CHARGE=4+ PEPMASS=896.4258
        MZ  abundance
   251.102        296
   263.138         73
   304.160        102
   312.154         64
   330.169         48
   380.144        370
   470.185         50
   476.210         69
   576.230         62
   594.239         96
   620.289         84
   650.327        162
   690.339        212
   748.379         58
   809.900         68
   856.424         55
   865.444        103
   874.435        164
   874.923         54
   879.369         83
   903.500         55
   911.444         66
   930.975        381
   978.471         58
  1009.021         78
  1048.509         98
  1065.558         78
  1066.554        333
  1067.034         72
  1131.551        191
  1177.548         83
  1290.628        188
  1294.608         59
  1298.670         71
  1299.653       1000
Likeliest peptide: VYDDTIGDVDTQEDGVIETNIIEHYKSEQEK [strong]
PTMs: none; Molecular formula: C153H236N38O61; Precursor mass error: +5.8 ppm; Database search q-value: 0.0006; Order taken from the database: V1-Y2, D3-T5, I6-D8, V9-D14, G15-V16, T19-I21, S27-K31
Peak assignments: 263.138 (b2), 576.230 (b5-H2O), 594.239 (b5), 620.289 (y5), 748.379 (y6), 809.900 (y13 2+), 874.435 (y14 2+), 879.369 (b8), 911.444 (y7), 930.975 (y15 2+), 1009.021 (y17 2+), 1048.509 (y8), 1177.548 (y9), 1290.628 (y10), 1294.608 (y22-NH3 2+)

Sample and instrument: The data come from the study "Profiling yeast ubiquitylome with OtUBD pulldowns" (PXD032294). The sample originates from Saccharomyces cerevisiae. Conditions of this sample: material: whole cell lysate, affinity pulldown eluate; medium: YPD; time: mid-exponential phase. The sample was digested using trypsin. Mass spectrometer: Q Exactive.